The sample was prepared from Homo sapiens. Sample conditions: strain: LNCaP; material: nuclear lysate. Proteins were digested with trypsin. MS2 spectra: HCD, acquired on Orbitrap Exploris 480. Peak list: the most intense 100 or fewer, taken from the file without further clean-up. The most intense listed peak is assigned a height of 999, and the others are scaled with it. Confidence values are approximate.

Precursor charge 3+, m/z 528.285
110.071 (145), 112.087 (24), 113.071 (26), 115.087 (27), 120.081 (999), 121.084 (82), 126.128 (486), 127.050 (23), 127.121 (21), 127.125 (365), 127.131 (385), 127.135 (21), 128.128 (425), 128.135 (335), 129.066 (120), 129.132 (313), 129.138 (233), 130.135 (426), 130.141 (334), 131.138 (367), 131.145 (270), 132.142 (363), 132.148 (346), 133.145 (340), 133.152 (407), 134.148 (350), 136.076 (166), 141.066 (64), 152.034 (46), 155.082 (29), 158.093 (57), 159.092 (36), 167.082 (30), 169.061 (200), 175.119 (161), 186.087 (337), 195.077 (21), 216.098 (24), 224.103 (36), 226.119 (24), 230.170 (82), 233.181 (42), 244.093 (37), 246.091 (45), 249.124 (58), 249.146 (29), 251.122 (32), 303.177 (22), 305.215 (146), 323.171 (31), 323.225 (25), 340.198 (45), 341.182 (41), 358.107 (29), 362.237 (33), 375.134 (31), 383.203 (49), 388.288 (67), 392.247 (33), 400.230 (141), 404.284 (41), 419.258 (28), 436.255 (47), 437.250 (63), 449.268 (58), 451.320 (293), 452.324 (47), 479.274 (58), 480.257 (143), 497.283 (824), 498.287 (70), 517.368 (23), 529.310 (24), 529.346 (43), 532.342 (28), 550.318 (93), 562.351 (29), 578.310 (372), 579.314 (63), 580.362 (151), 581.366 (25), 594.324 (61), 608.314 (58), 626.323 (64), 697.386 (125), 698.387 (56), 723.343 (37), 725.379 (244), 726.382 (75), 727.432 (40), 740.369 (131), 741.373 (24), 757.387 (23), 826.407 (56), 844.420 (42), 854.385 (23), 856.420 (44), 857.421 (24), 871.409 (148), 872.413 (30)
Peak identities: 451.320 y1; 580.362 y2; 727.432 y3; 362.237 b1; 449.268 b2; 578.310 b3; 725.379 b4; 856.420 b5; 562.351 y2-H2O; 550.318 a3; 697.386 a4; 120.081 F immonium; 305.215 tag ion; 126.128 reporter ion; 127.121 reporter ion; 127.125 reporter ion; 127.131 reporter ion; 127.135 reporter ion; 128.128 reporter ion; 128.135 reporter ion; 129.132 reporter ion; 129.138 reporter ion; 130.135 reporter ion; 130.141 reporter ion; 131.138 reporter ion; 131.145 reporter ion; 132.142 reporter ion; 132.148 reporter ion; 133.145 reporter ion; 133.152 reporter ion; 134.148 reporter ion; 121.084 F immonium isotope; 452.324 y1 isotope; 579.314 b3 isotope; 581.366 y2 isotope; 698.387 a4 isotope; 726.382 b4 isotope; 857.421 b5 isotope
Suggested sequence: [TMTpro]-GSEFMFEK[TMTpro]
ID confidence: 99%
Other candidates: none
Elemental formula: C60[13C]14H113N11[15N]4O20S
Theoretical neutral mass: 1581.8358 Da
Matched intensity: 66%
Bond coverage: 7 of 7
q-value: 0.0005
Source protein: RRP12-like protein (RRP12, Q5JTH9)
Species: Homo sapiens
Stretches of unproven order: none